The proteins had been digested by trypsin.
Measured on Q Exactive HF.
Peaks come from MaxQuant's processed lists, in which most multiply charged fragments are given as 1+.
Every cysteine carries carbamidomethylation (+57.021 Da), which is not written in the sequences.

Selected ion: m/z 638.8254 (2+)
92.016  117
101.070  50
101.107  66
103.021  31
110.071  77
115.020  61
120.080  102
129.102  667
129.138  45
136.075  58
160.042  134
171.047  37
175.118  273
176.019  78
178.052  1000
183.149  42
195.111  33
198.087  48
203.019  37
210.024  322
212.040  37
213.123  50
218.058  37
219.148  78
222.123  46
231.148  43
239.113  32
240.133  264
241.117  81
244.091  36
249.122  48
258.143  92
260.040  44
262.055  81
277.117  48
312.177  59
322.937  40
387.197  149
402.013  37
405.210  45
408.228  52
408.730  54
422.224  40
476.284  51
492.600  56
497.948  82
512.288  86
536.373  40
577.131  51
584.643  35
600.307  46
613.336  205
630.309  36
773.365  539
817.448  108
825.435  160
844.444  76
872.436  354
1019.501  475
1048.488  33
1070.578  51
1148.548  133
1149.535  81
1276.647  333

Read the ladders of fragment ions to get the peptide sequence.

The 2+ precursor ion, m/z 638.8254, has neutral mass 1275.636 Da.

Starting from water plus a proton (19.018), the y series reads from the C-terminus:
y1 175.118: +156.100 = R
y2 312.177: +137.059 = H
y4 512.288: +200.111 = a gap consistent with L/I + S, or T + V
y5 613.336: +101.048 = T
y6 773.365: +160.029 = C(+57.02)
y7 872.436: +99.071 = V
y8 1019.501: +147.065 = F
y9 1148.548: +129.047 = E
From the last y ion to the whole peptide (MH+): 128.10 = K

b-ion series, N-terminus onward, starting at 1.007 (a proton):
b2 258.143: +257.136 = a gap consistent with A + W, or E + K, or R + T
b3 405.210: +147.067 = F

Reading, N- to C-terminus: KEFVCT[gap 200.111]HR (unresolved stretches are given as masses).

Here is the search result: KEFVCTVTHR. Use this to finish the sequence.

200.111 = VT (calculated 200.116)
Peptide mass: 1275.639 Da (calculated).

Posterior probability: 0.99
Peak assignments:
* 101.107 = a1
* 110.071 = H immonium
* 120.080 = F immonium
* 175.118 = y1
* 240.133 = b2-H2O
* 241.117 = b2-NH3
* 258.143 = b2
* 312.177 = y2
* 387.197 = b3-H2O
* 405.210 = b3
* 512.288 = y4
* 613.336 = y5
* 630.309 = precursor-NH3^2
* 773.365 = y6
* 872.436 = y7
* 1019.501 = y8
* 1148.548 = y9